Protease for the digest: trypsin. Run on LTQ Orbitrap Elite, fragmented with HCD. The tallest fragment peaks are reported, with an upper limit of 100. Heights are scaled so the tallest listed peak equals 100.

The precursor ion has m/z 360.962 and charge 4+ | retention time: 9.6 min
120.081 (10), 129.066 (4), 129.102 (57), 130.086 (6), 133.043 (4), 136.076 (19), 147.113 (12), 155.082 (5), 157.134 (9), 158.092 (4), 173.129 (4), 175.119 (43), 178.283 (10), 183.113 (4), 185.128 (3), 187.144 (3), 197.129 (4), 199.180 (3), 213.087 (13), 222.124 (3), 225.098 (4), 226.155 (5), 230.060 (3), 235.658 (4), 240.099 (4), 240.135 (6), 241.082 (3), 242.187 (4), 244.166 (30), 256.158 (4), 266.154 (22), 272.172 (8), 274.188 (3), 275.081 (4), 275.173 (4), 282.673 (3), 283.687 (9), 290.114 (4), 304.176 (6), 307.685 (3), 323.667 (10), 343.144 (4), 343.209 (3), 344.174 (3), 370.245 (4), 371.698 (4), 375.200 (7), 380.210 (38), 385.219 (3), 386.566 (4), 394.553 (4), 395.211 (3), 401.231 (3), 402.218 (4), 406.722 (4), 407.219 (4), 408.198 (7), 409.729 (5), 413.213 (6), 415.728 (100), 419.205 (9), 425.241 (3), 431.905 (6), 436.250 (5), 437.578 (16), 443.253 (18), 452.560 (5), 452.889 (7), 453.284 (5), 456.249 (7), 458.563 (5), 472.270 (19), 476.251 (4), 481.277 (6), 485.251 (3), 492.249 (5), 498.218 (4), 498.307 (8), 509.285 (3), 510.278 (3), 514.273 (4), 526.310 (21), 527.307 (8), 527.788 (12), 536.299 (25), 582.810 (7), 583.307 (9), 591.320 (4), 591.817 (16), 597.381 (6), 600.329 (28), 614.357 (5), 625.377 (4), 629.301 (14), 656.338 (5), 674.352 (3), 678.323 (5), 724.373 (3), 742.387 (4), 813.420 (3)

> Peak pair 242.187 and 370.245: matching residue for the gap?
The peaks are 128.058 apart, matching glutamine (Q) with residue mass 128.059.

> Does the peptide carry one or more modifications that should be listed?
No modification to report.

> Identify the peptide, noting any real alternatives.
IKQQIALDRAER
ID confidence: very high, 99%

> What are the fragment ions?
  175.119 y1
  375.200 y3
  266.154 y4^2
  323.667 y5^2
  380.210 y6^2
  415.728 y7^2
  472.270 y8^2
  536.299 y9^2
  600.329 y10^2
  443.253 y11^3
  242.187 b2
  370.245 b3
  498.307 b4
  158.092 y1-NH3
  514.273 y4-NH3
  629.301 y5-NH3
  742.387 y6-NH3
  371.698 y6-NH3^2
  813.420 y7-NH3
  406.722 y7-H2O^2
  407.219 y7-NH3^2
  527.788 y9-NH3^2
  591.320 y10-H2O^2
  591.817 y10-NH3^2
  481.277 b4-NH3
  157.134 int IA-CO
  185.128 int IA
  385.219 int KQQ

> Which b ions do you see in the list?
b2, b3 and b4.